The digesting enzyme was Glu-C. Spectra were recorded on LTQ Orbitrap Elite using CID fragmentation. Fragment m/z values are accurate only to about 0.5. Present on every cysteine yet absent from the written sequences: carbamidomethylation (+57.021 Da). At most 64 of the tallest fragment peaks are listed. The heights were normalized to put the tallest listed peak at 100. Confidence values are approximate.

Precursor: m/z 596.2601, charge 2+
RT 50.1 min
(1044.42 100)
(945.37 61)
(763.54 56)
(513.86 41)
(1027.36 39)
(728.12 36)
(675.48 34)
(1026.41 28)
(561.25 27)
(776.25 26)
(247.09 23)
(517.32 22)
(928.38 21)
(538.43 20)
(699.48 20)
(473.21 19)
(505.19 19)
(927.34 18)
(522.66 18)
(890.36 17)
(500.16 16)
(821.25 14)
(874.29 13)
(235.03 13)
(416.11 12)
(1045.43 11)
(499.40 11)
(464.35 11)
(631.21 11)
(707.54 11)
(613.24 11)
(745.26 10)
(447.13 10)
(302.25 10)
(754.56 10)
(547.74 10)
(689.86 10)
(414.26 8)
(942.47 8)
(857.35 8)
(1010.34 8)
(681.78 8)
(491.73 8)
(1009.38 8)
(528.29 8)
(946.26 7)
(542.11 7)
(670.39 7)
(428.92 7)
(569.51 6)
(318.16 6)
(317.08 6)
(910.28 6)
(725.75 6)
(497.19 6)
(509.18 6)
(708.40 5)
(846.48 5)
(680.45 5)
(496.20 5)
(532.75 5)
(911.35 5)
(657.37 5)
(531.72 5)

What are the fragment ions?
247.09 is y2; 318.16 is y3; 447.13 is y4; 561.25 is y5; 675.48 is y6; 776.25 is y7; 890.36 is y8; 302.25 is b3; 416.11 is b4; 517.32 is b5; 631.21 is b6; 745.26 is b7; 874.29 is b8; 945.37 is b9; 1044.42 is b10; 657.37 is y6-H2O; 500.16 is b5-NH3; 613.24 is b6-H2O; 857.35 is b8-NH3; 927.34 is b9-H2O; 928.38 is b9-NH3; 1026.41 is b10-H2O; 1027.36 is b10-NH3; 946.26 is b9 13C; 1045.43 is b10 13C

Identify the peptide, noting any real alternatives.
SDVNTNNEAVE (prob. 99%)